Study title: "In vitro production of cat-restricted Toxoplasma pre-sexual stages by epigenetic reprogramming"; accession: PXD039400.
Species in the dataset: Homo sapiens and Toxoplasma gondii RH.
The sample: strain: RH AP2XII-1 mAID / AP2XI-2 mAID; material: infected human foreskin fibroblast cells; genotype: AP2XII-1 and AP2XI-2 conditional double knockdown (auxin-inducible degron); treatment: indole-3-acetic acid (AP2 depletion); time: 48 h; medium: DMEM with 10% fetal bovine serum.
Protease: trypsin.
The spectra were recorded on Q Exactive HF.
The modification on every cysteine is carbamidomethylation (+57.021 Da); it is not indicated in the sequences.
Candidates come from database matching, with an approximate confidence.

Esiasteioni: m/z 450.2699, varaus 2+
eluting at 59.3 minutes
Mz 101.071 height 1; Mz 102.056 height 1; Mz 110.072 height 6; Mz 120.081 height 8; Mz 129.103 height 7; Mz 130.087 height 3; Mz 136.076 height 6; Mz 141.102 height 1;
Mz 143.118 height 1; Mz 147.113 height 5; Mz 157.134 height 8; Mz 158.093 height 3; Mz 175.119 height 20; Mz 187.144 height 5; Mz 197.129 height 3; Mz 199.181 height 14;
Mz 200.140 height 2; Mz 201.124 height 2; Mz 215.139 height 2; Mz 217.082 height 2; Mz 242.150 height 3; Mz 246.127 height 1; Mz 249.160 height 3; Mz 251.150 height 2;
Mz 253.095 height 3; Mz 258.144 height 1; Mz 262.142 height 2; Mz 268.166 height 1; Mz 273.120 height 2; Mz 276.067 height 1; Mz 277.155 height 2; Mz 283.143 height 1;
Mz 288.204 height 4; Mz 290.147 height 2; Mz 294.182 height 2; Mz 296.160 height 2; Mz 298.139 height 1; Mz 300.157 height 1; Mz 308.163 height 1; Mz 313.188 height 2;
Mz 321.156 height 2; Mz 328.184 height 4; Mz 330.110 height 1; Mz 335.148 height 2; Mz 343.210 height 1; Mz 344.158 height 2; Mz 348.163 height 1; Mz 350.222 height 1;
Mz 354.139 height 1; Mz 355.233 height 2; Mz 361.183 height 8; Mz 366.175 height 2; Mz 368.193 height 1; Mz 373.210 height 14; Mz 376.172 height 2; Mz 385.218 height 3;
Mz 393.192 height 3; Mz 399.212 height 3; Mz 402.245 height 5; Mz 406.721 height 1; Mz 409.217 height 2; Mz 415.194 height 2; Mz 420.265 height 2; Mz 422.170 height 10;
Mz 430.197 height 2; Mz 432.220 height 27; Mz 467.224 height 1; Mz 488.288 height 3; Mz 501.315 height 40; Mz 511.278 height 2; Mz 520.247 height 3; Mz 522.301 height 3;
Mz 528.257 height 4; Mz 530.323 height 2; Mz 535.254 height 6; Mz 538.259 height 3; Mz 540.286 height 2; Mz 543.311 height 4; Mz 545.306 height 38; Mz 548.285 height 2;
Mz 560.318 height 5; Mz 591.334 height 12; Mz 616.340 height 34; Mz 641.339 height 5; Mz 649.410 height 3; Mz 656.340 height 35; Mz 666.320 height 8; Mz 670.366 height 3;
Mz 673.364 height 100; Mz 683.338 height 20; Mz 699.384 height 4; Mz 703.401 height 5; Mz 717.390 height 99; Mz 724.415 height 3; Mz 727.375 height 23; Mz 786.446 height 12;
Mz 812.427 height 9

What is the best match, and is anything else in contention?
LIQLAADR, probability 99%

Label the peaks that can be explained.
101.071 -> immonium Q, 158.093 -> y1-NH3, 175.119 -> y1, 199.181 -> a2, 273.120 -> y2-NH3, 290.147 -> y2, 313.188 -> QLA internal, 328.184 -> y6-H2O^2, 344.158 -> y3-NH3, 355.233 -> b3, 361.183 -> y3, 385.218 -> y7-NH3^2, 415.194 -> y4-NH3, 432.220 -> y4, 545.306 -> y5, 656.340 -> y6-NH3, 673.364 -> y6, 786.446 -> y7
Looks chimeric with: ALTDVNLR (2+), giving 288.204 -> y2, 402.245 -> y3, 501.315 -> y4, 616.340 -> y5, 717.390 -> y6